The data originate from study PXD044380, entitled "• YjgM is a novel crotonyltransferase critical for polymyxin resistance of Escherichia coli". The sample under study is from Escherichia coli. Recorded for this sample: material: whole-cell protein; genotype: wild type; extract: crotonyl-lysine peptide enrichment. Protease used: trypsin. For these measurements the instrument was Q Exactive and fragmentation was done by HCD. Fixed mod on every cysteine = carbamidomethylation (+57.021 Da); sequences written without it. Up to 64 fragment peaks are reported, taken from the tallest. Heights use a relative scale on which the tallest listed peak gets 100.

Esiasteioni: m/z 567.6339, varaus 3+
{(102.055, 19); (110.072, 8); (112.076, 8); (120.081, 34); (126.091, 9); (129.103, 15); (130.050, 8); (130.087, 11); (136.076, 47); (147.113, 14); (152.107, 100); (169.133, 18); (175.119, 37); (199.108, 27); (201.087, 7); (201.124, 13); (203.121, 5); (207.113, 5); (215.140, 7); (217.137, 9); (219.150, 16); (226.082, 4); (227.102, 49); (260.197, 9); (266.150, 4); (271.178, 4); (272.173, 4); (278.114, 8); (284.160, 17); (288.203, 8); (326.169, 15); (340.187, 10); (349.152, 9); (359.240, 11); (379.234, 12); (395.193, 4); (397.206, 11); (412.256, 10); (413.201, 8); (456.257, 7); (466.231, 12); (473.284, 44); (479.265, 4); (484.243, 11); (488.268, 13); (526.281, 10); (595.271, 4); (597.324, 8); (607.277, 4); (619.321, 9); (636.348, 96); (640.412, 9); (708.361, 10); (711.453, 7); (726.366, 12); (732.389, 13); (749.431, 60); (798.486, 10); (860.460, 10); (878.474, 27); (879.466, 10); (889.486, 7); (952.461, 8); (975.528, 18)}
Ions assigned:
- y5, 636.348
- y6, 749.431
- internal EP, 227.102
- immonium Y, 136.076
- y4, 473.284
- y1, 175.119
- internal EP-CO, 199.108
- y7, 878.474
- immonium E, 102.055
- y8, 975.528
- internal SK[Crotonyl], 284.160
- internal K[Crotonyl]E, 326.169
- b2, 201.124
- y8 2+, 488.268
- b3-H2O, 379.234
- b6, 726.366
- internal K[Crotonyl]EA, 397.206
- internal SK[Crotonyl]EA, 484.243
- y3, 359.240
- internal PEI, 340.187
- b6-H2O, 708.361
- y7-H2O, 860.460
- y5-NH3, 619.321
- internal YNA, 349.152
- b5, 597.324
- internal SK[Crotonyl]E, 413.201
- b8, 952.461
- y2, 288.203
- internal YN, 278.114
- y4-NH3, 456.257
- internal EA, 201.087
- internal SK[Crotonyl]-H2O, 266.150
- y8-H2O 2+, 479.265
- internal SK[Crotonyl]E-H2O, 395.193
- y2-NH3, 271.178
Leading candidate: LSK[Crotonyl]EAEPEIYNAIR (confident, 99%)
Modifications: crotonylation on K3
Precursor error: +1.0 ppm
Intensity explained: 64%
Bonds covered: 10 of 13
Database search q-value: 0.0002
Protein's organism: Escherichia coli
Precursor neutral mass: 1699.880 Da